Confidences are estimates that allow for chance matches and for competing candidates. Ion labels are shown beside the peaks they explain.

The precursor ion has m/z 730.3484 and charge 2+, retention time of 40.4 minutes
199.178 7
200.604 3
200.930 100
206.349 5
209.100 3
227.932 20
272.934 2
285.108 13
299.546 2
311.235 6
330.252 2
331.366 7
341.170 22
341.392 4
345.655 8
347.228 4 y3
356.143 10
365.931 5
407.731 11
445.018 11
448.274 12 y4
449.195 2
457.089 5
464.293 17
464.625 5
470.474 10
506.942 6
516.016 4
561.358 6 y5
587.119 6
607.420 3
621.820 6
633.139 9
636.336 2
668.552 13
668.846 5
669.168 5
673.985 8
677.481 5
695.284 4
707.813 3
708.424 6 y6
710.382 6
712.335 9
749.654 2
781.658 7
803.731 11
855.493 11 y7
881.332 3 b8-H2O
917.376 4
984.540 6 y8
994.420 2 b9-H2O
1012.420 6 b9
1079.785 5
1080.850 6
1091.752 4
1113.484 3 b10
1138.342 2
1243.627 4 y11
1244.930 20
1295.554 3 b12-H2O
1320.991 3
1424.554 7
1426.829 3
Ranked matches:
1) DTN(deam)GSQ(deam)FFITTVK: 85%
2) another sequence or form: 15%
Mods: deamidation on N3 and deamidation on Q6
Elemental formula: C65H98N14O24
Theoretical neutral mass: 1458.6878 Da
Error: -3.8 ppm
Share of listed intensity explained: 12%
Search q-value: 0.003
Residues whose order the peaks leave open: D1-T2, N3-S5, T11-K13

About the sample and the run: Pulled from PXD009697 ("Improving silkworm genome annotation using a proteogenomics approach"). This sample is of Bombyx mori origin. Protein digestion was performed with trypsin. Source instrument: LTQ Orbitrap.